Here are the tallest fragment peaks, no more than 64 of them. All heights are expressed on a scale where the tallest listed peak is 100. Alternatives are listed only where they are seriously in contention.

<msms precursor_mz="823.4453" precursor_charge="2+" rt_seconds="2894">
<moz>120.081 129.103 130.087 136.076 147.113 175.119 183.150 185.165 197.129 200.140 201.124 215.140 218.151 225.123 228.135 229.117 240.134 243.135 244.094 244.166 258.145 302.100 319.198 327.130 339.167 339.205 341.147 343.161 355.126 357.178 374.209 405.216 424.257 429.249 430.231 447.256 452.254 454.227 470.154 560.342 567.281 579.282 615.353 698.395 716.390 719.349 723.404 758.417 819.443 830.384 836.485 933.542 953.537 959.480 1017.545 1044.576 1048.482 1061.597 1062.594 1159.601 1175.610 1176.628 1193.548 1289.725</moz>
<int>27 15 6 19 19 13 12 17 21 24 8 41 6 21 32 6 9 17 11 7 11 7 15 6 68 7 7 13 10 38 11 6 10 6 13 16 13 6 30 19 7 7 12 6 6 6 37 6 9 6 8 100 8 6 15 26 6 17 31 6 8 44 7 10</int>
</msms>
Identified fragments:
147.113 y1
218.151 y2
319.198 y3
447.256 y4
560.342 y5
723.404 y6
836.485 y7
933.542 y8
1061.597 y9
1176.628 y10
243.135 b2
357.178 b3
129.103 y1-H2O
130.087 y1-NH3
200.140 y2-H2O
201.124 y2-NH3
429.249 y4-H2O
430.231 y4-NH3
1044.576 y9-NH3
1159.601 y10-NH3
225.123 b2-H2O
339.167 b3-H2O
452.254 b4-H2O
567.281 b5-H2O
215.140 a2
228.135 internal LN
229.117 internal LD
244.094 internal DQ
339.205 internal QPI
341.147 internal DQP
343.161 internal NLD
374.209 internal PIY
405.216 internal YLQ
454.227 internal LDQP
615.353 internal PIYLQ
136.076 immonium Y
Best candidate: ELNLDQPIYLQTAK
Reliability: 0.99
PTMs: none | Matched intensity: 70% | Source protein: S-adenosylmethionine synthase (FUG_LOCUS431796, A0A4U9FA55) | Location: 339-352 | Neutral mass: 1644.876 Da | Order not fixed by the main ion series: E1-L2

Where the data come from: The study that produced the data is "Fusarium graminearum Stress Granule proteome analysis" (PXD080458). This one is from Fusarium graminearum. The digestion used trypsin. The instrument in this experiment was Q Exactive.